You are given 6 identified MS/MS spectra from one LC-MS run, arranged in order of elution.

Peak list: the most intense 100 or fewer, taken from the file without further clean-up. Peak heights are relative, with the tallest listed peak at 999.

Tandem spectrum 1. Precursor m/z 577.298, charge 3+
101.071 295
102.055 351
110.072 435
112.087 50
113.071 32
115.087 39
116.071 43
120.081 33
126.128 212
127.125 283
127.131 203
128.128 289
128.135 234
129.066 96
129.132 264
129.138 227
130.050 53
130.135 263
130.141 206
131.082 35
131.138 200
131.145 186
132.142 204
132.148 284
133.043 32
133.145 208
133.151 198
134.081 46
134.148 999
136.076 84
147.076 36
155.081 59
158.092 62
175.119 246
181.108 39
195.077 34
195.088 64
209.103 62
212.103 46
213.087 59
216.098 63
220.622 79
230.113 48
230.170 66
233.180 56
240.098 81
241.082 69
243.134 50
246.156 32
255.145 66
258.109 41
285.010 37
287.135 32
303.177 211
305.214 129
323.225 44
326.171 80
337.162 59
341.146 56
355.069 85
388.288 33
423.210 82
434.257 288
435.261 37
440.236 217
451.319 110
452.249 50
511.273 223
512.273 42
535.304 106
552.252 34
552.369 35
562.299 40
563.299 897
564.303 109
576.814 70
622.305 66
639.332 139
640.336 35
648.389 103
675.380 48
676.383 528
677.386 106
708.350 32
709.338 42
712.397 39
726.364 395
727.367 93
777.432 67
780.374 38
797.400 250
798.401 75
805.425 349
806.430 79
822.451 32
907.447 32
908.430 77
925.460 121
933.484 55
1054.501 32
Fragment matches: 101.071 [imm. Q], 102.055 [imm. E], 110.072 [imm. H], 112.087 [imm. R-NH3], 126.128 [tag reporter], 127.125 [tag reporter], 127.131 [tag reporter], 128.128 [tag reporter], 128.135 [tag reporter], 129.066 [int. GA], 129.132 [tag reporter], 129.138 [tag reporter], 130.135 [tag reporter], 130.141 [tag reporter], 131.138 [tag reporter], 131.145 [tag reporter], 132.142 [tag reporter], 132.148 [tag reporter], 133.145 [tag reporter], 133.151 [tag reporter], 134.148 [tag reporter], 158.092 [y_1-NH3], 175.119 [y_1], 181.108 [int. AH-CO], 195.088 [int. HG], 209.103 [int. AH], 216.098 [int. SQ], 220.622 [y_4^2+], 230.113 [int. EQ-CO], 240.098 [int. EQ-H2O], 243.134 [int. EL], 246.156 [y_2], 258.109 [int. EQ], 287.135 [int. QAS], 303.177 [y_3], 305.214 [intact tag], 337.162 [int. QAH], 423.210 [y_4-NH3], 434.257 [b_1], 435.261 [b_1 iso1], 440.236 [y_4], 511.273 [y_5], 512.273 [y_5 iso1], 535.304 [a_2], 563.299 [b_2], 564.303 [b_2 iso1], 622.305 [y_6-NH3], 639.332 [y_6], 640.336 [y_6 iso1], 648.389 [a_3], 676.383 [b_3], 677.386 [b_3 iso1], 708.350 [y_7-H2O], 709.338 [y_7-NH3], 726.364 [y_7], 727.367 [y_7 iso1], 777.432 [a_4], 780.374 [y_8-NH3], 797.400 [y_8], 798.401 [y_8 iso1], 805.425 [b_4], 806.430 [b_4 iso1], 907.447 [y_9-H2O], 908.430 [y_9-NH3], 925.460 [y_9], 933.484 [b_5], 1054.501 [y_10]
Peptide candidates:
- (tmtpro)-EELEQASQAHGAR [very high, 99%]
Molecular formula: C65[13C]7H117N21[15N]2O26 | Calculated monoisotopic mass: 1728.8716 Da | Share of listed intensity explained: 87% | Protein's organism: Homo sapiens | Observed mass: 1728.872 Da

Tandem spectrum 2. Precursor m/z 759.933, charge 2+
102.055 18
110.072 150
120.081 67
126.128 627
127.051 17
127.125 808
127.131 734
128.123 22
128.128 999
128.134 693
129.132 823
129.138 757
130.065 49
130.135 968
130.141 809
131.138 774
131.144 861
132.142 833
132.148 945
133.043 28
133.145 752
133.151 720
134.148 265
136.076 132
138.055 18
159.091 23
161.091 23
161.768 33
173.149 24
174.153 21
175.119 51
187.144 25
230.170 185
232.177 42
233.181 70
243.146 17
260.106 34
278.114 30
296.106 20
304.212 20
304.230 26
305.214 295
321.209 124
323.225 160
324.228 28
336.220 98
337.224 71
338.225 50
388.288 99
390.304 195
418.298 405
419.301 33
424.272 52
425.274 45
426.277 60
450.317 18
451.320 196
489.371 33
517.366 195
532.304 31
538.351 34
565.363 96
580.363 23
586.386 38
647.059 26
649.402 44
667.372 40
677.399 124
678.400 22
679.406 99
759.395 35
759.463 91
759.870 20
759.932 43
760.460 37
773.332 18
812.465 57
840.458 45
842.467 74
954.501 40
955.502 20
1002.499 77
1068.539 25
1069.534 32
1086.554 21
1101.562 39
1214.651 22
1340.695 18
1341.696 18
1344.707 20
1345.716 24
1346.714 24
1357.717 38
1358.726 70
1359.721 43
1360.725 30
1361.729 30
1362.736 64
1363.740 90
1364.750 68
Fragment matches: 126.128 [tag reporter], 127.125 [tag reporter], 127.131 [tag reporter], 128.123 [tag reporter], 128.128 [tag reporter], 128.134 [tag reporter], 129.132 [tag reporter], 129.138 [tag reporter], 130.135 [tag reporter], 130.141 [tag reporter], 131.138 [tag reporter], 131.144 [tag reporter], 132.142 [tag reporter], 132.148 [tag reporter], 133.043 [imm. C(cam)], 133.145 [tag reporter], 133.151 [tag reporter], 134.148 [tag reporter], 136.076 [imm. Y], 305.214 [intact tag], 390.304 [a_1], 418.298 [b_1], 419.301 [b_1 iso1], 451.320 [y_1], 489.371 [a_2], 517.366 [b_2], 565.363 [y_2], 649.402 [a_3], 677.399 [b_3], 678.400 [b_3 iso1], 679.406 [y_3], 759.932 [parent^2+], 812.465 [a_4], 840.458 [b_4], 842.467 [y_4], 954.501 [b_5], 955.502 [b_5 iso1], 1002.499 [y_5], 1068.539 [b_6], 1069.534 [b_6 iso1], 1101.562 [y_6]
Peptide candidates:
- (tmtpro)-LVC(cam)YNNK(tmtpro) [very high, 99%]
Molecular formula: C55[13C]14H113N13[15N]4O18S | Calculated monoisotopic mass: 1517.8521 Da | Share of listed intensity explained: 84% | Protein's organism: Homo sapiens | Observed mass: 1517.851 Da

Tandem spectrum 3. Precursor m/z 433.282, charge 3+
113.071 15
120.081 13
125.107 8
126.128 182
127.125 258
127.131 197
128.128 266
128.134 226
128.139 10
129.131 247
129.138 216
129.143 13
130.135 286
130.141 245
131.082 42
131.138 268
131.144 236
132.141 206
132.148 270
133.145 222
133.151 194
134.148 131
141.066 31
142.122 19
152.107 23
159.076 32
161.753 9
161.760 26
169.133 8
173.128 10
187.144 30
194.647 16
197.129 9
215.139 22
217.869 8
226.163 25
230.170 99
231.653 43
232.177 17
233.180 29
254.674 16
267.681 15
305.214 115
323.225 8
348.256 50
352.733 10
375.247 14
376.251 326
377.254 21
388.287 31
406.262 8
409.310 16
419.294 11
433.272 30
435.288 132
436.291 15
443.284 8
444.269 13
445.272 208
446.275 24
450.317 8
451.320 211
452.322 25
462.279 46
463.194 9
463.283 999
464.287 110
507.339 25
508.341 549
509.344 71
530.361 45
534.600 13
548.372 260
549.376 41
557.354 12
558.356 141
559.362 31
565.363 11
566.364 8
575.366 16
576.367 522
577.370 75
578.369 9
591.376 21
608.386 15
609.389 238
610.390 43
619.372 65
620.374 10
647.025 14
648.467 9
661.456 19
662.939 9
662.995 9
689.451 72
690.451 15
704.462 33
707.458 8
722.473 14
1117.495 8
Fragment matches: 126.128 [tag reporter], 127.125 [tag reporter], 127.131 [tag reporter], 128.128 [tag reporter], 128.134 [tag reporter], 128.139 [tag reporter], 129.131 [tag reporter], 129.138 [tag reporter], 129.143 [tag reporter], 130.135 [tag reporter], 130.141 [tag reporter], 131.082 [int. TG-CO], 131.138 [tag reporter], 131.144 [tag reporter], 132.141 [tag reporter], 132.148 [tag reporter], 133.145 [tag reporter], 133.151 [tag reporter], 134.148 [tag reporter], 141.066 [int. TG-H2O], 159.076 [int. TG], 187.144 [int. LT-CO], 197.129 [int. LT-H2O], 215.139 [int. LT], 226.163 [y_1^2+], 254.674 [y_2^2+], 305.214 [intact tag], 348.256 [a_1], 352.733 [y_4-H2O^2+], 376.251 [b_1], 377.254 [b_1 iso1], 435.288 [a_2], 436.291 [a_2 iso1], 445.272 [b_2-H2O], 446.275 [b_2-H2O iso1], 451.320 [y_1], 452.322 [y_1 iso1], 463.283 [b_2], 464.287 [b_2 iso1], 508.341 [y_2], 509.344 [y_2 iso1], 548.372 [a_3], 549.376 [a_3 iso1], 558.356 [b_3-H2O], 559.362 [b_3-H2O iso1], 576.367 [b_3], 577.370 [b_3 iso1], 578.369 [b_3 iso2], 591.376 [y_3-H2O], 609.389 [y_3], 610.390 [y_3 iso1], 661.456 [a_4], 689.451 [b_4], 690.451 [b_4 iso1], 704.462 [y_4-H2O], 722.473 [y_4]
Peptide candidates:
- (tmtpro)-ASILTGK(tmtpro) [very high, 98%]
Molecular formula: C46[13C]14H106N10[15N]4O16 | Calculated monoisotopic mass: 1296.8262 Da | Share of listed intensity explained: 91% | Protein's organism: Homo sapiens | Observed mass: 1296.824 Da

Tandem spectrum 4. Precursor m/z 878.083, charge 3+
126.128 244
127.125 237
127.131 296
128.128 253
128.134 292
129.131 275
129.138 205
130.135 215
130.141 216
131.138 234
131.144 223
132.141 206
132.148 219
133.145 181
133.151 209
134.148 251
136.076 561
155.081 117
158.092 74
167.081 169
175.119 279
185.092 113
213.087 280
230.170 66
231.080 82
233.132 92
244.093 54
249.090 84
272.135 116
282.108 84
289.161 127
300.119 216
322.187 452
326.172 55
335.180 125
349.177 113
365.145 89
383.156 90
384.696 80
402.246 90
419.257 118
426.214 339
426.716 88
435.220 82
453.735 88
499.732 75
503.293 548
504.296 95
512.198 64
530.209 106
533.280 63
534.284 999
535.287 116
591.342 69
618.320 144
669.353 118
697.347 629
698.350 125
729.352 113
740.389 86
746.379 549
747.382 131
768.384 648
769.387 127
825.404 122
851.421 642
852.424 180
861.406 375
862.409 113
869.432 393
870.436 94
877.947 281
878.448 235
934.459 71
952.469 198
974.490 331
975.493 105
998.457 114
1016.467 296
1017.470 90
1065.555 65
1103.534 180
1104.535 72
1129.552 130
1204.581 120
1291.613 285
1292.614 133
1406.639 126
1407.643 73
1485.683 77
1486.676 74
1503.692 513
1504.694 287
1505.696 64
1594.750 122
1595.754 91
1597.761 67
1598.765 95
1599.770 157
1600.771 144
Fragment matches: 126.128 [tag reporter], 127.125 [tag reporter], 127.131 [tag reporter], 128.128 [tag reporter], 128.134 [tag reporter], 129.131 [tag reporter], 129.138 [tag reporter], 130.135 [tag reporter], 130.141 [tag reporter], 131.138 [tag reporter], 131.144 [tag reporter], 132.141 [tag reporter], 132.148 [tag reporter], 133.145 [tag reporter], 133.151 [tag reporter], 134.148 [tag reporter], 136.076 [imm. Y], 158.092 [y_1-NH3], 175.119 [y_1], 185.092 [int. PD-CO], 213.087 [int. PD], 231.080 [int. TM(ox)-H2O], 244.093 [int. DQ], 249.090 [int. TM(ox)], 272.135 [y_2-NH3], 282.108 [int. PDS-H2O], 289.161 [y_2], 300.119 [int. PDS], 326.172 [int. LPD], 402.246 [y_3], 419.257 [b_1], 503.293 [y_4], 504.296 [y_4 iso1], 530.209 [int. PDSTE], 534.284 [b_2], 535.287 [b_2 iso1], 618.320 [y_5], 669.353 [a_3], 697.347 [b_3], 698.350 [b_3 iso1], 729.352 [y_6-NH3], 740.389 [a_4], 746.379 [y_6], 747.382 [y_6 iso1], 768.384 [b_4], 769.387 [b_4 iso1], 851.421 [b_5-H2O], 852.424 [b_5-H2O iso1], 861.406 [y_7], 862.409 [y_7 iso1], 869.432 [b_5], 870.436 [b_5 iso1], 952.469 [b_6-CH4SO], 974.490 [y_8], 975.493 [y_8 iso1], 998.457 [b_6-H2O], 1016.467 [b_6], 1017.470 [b_6 iso1], 1065.555 [b_7-CH4SO], 1103.534 [y_9], 1104.535 [y_9 iso1], 1129.552 [b_7], 1204.581 [y_10], 1291.613 [y_11], 1292.614 [y_11 iso1], 1406.639 [y_12], 1407.643 [y_12 iso1], 1485.683 [y_13-H2O], 1486.676 [y_13-H2O iso1], 1503.692 [y_13], 1504.694 [y_13 iso1], 1505.696 [y_13 iso2], 1594.750 [b_12-CH4SO], 1595.754 [b_12-CH4SO iso1], 1598.765 [y_14-H2O], 1599.770 [y_14-H2O iso1], 1600.771 [y_14-H2O iso2]
Peptide candidates:
- (tmtpro)-NDYATM(ox)LPDSTEIDQDTINR [very high, 99%]
Molecular formula: C103[13C]7H175N27[15N]2O43S | Calculated monoisotopic mass: 2631.2295 Da | Share of listed intensity explained: 84% | Protein's organism: Homo sapiens | Observed mass: 2631.227 Da

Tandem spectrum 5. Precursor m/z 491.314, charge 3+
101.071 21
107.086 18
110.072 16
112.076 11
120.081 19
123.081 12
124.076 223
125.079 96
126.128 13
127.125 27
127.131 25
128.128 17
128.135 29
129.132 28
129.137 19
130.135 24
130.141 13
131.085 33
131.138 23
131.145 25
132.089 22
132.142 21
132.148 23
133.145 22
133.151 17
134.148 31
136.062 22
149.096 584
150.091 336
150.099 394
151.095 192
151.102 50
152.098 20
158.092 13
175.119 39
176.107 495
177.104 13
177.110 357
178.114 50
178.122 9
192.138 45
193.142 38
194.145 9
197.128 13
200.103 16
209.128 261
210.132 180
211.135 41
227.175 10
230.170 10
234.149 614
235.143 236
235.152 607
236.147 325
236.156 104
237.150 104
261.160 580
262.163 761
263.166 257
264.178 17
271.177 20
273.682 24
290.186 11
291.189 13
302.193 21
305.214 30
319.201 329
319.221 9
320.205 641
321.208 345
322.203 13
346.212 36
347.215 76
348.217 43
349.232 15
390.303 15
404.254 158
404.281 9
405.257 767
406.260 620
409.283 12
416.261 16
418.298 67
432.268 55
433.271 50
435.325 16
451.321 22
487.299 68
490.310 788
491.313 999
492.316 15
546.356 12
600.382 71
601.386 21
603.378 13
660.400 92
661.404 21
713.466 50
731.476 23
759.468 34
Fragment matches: 101.071 [imm. Q], 126.128 [tag reporter], 127.125 [tag reporter], 127.131 [tag reporter], 128.128 [tag reporter], 128.135 [tag reporter], 129.132 [tag reporter], 129.137 [tag reporter], 130.135 [tag reporter], 130.141 [tag reporter], 131.138 [tag reporter], 131.145 [tag reporter], 132.142 [tag reporter], 132.148 [tag reporter], 133.145 [tag reporter], 133.151 [tag reporter], 134.148 [tag reporter], 158.092 [y_1-NH3], 175.119 [y_1], 271.177 [y_2-NH3], 305.214 [intact tag], 390.303 [a_1], 416.261 [y_3], 418.298 [b_1], 487.299 [y_4], 491.313 [parent^3+], 546.356 [b_2], 600.382 [y_5], 601.386 [y_5 iso1], 603.378 [b_3], 660.400 [b_4], 661.404 [b_4 iso1], 713.466 [y_6], 731.476 [a_5], 759.468 [b_5]
Peptide candidates:
- (tmtpro)-LQGGVLLAQIR [high, 90%]
Molecular formula: C60[13C]7H119N17[15N]2O17 | Calculated monoisotopic mass: 1470.9207 Da | Share of listed intensity explained: 15% | Protein's organism: Homo sapiens | Observed mass: 1470.920 Da

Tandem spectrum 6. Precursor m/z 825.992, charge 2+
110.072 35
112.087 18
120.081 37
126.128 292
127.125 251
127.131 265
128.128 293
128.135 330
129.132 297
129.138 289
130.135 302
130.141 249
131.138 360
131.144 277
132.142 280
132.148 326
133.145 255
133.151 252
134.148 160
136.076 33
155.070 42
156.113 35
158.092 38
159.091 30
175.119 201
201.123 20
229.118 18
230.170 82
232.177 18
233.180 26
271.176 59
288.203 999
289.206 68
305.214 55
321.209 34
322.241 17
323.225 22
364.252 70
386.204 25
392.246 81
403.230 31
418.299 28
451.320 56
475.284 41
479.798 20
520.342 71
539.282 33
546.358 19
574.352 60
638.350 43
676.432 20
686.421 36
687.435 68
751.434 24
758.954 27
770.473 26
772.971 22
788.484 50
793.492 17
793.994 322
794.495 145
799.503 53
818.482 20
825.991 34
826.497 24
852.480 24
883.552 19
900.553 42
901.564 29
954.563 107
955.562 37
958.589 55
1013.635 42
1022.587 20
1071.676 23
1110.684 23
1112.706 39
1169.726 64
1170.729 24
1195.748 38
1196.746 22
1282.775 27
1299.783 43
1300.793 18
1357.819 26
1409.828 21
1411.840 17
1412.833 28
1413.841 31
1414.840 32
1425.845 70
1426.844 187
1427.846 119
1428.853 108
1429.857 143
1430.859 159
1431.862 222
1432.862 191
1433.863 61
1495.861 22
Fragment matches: 112.087 [imm. R-NH3], 126.128 [tag reporter], 127.125 [tag reporter], 127.131 [tag reporter], 128.128 [tag reporter], 128.135 [tag reporter], 129.132 [tag reporter], 129.138 [tag reporter], 130.135 [tag reporter], 130.141 [tag reporter], 131.138 [tag reporter], 131.144 [tag reporter], 132.142 [tag reporter], 132.148 [tag reporter], 133.145 [tag reporter], 133.151 [tag reporter], 134.148 [tag reporter], 158.092 [y_1-NH3], 175.119 [y_1], 271.176 [y_2-NH3], 288.203 [y_2], 289.206 [y_2 iso1], 305.214 [intact tag], 364.252 [a_1], 386.204 [y_3-NH3], 392.246 [b_1], 403.230 [y_3], 475.284 [b_2-CH4SO], 539.282 [b_2], 574.352 [b_3-CH4SO], 638.350 [b_3], 686.421 [y_6], 687.435 [b_4-CH4SO], 751.434 [b_4], 788.484 [b_5-CH4SO], 793.994 [parent-CH4SO^2+], 794.495 [parent-CH4SO^2+ iso1], 799.503 [y_7], 825.991 [parent^2+], 826.497 [parent^2+ iso1], 852.480 [b_5], 900.553 [y_8], 901.564 [b_6-CH4SO], 958.589 [b_7-CH4SO], 1013.635 [y_9], 1022.587 [b_7], 1071.676 [b_8-CH4SO], 1112.706 [y_10], 1195.748 [y_11-CH4SO], 1196.746 [y_11-CH4SO iso1], 1299.783 [b_10-CH4SO], 1300.793 [b_10-CH4SO iso1]
Peptide candidates:
- (tmtpro)-SM(ox)VLTLGLIDLR [very high, 99%]
Molecular formula: C67[13C]7H132N16[15N]2O21S | Calculated monoisotopic mass: 1649.9711 Da | Share of listed intensity explained: 75% | Protein's organism: Homo sapiens | Observed mass: 1649.969 Da

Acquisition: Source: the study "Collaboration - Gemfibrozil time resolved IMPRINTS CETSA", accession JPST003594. The sample originates from Homo sapiens. PC3 cells treated with gemfibrozil or DMSO, heat-challenged at several temperatures, soluble proteins digested, TMT16 labelled and pooled per temperature, fractionated offline, analysed on a Q Exactive. Conditions of this sample: strain: PC3; fraction: 18. Proteins were subjected to digestion with trypsin. Which instrument and fragmentation? Q Exactive and HCD.